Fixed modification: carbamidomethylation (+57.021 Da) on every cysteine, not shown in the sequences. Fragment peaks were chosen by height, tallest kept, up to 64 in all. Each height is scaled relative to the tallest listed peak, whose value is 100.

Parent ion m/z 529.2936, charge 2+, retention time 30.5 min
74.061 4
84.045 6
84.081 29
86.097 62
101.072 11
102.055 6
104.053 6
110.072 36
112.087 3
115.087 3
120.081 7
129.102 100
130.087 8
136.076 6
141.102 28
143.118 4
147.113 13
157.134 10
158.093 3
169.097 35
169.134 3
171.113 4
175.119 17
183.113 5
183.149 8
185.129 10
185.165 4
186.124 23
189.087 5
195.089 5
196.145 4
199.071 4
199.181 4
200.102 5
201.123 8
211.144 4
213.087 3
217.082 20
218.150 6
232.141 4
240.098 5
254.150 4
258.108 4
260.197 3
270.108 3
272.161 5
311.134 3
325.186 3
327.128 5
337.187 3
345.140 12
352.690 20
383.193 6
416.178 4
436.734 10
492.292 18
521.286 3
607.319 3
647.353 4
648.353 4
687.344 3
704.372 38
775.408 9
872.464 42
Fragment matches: 86.097 (immonium L/I), 872.464 (y8+), 704.372 (y6+), 169.097 (b2-NH3+), 84.081 (immonium K-NH3), 186.124 (b2+), 352.690 (y6++), 492.292 (y4+), 175.119 (y1+), 436.734 (y8++), 775.408 (y7+), 120.081 (immonium F), 687.344 (y6-NH3+), 158.093 (y1-NH3+), 607.319 (y5+), 337.187 (b4-NH3+), 112.087 (immonium R-NH3)
Sequences that fit:
- GKPAPDFGLR, probability 0.99
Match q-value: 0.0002
Protein: Thiol:disulfide interchange protein DsbE (dsbE, Q1D7C2)
Location: 38-47
Species: Myxococcus xanthus
Precursor neutral mass: 1056.573 Da

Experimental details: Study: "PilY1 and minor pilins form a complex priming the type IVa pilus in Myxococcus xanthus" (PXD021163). Origin (species): Myxococcus xanthus DK 1622. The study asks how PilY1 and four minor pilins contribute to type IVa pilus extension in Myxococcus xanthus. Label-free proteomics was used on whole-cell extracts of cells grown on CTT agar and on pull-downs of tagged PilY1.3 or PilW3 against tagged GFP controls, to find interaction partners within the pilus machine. Conditions of this sample: strain: DK1622 derivative. Digestion: trypsin. For these measurements the instrument was Q Exactive.